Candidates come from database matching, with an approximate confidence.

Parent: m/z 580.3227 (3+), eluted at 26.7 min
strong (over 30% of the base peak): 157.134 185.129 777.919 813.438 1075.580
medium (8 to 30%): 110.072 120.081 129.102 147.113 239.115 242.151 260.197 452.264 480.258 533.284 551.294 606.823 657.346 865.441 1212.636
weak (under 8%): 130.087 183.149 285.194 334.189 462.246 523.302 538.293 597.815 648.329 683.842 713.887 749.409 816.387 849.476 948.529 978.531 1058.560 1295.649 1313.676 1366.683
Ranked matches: {"IAGAITHPLTNFNEIK": "99%"}
Elemental formula: C79H127N21O23
Backbone bonds with an ion: 11 of 15
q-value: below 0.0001
Species: Methanococcus maripaludis
Observed mass: 1737.946 Da
Residues the ladder does not order: T10-E14
Annotation: imm. H = 110.07; imm. F = 120.08; y1-H2O = 129.10; y1-NH3 = 130.09; y1 = 147.11; a2 = 157.13; b2 = 185.13; internal TH = 239.12; b3 = 242.15; y2 = 260.20; y9 2+ = 538.29; y10-H2O 2+ = 597.82; y10 2+ = 606.82; y11 2+ = 657.35; y12 2+ = 713.89; y13 2+ = 749.41; y14 2+ = 777.92; y15 2+ = 813.44; y7 = 865.44; y8 = 978.53; y9-NH3 = 1058.56; y9 = 1075.58; y10 = 1212.64; y11 = 1313.68

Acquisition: The study's record names Nitratidesulfovibrio vulgaris str. Hildenborough and Methanococcus maripaludis S2. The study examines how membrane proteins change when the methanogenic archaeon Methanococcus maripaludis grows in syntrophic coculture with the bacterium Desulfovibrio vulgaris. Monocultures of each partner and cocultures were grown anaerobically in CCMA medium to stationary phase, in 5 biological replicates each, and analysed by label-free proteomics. Recorded for this sample: treatment: monoculture; material: whole cells; medium: CCMA medium, anaerobic, 37 °C; time: stationary phase. Digestion was done with trypsin. Precursors were fragmented using HCD; instrument: Orbitrap Exploris 480.